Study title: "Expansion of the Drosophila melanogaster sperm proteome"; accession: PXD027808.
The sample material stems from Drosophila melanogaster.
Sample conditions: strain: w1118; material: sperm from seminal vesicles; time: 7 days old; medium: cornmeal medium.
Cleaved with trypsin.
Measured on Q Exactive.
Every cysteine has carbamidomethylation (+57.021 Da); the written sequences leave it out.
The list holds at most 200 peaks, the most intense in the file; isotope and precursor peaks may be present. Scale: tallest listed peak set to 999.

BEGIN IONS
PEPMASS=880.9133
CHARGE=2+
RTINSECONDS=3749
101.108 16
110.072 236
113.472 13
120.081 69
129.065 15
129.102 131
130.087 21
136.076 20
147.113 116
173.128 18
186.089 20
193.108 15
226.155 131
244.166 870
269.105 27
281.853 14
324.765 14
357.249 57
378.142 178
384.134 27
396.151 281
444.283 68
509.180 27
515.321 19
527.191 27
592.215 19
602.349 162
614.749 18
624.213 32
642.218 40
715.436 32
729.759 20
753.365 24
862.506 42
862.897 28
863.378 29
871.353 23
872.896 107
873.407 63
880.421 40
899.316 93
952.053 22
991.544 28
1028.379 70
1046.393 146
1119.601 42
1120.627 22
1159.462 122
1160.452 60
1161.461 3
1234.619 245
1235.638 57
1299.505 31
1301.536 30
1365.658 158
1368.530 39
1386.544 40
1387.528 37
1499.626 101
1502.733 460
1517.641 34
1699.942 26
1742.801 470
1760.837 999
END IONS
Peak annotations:
y1: 147.113
y2: 244.166
y3: 357.249
y4: 444.283
y5: 515.321
y6: 602.349
y7: 715.436
y8: 862.506
y9: 991.544
y10: 1119.601
y11: 1234.619
y12: 1365.658
y13: 1502.733
b3: 396.151
b4: 527.191
b5: 642.218
b7: 899.316
b8: 1046.393
b9: 1159.462
b13: 1517.641
y1-H2O: 129.102
y1-NH3: 130.087
y2-H2O: 226.155
b3-H2O: 378.142
b4-H2O: 509.180
b5-H2O: 624.213
b8-H2O: 1028.379
b10-H2O++: 614.749
b12-H2O: 1386.544
b12-NH3: 1387.528
b13-H2O: 1499.626
internal HM: 269.105
internal HMD: 384.134
immonium K: 101.108
immonium H: 110.072
immonium F: 120.081
Interpretation: EEHMDQEFISASLPK
Confidence: 99%
Error: +1.9 ppm
Cleavages seen: 13 of 14
Protein: MIP05510p (CG12973, Q9VP43)
Location: 252-266
Observed mass: 1759.812 Da
Residues whose order the peaks leave open: none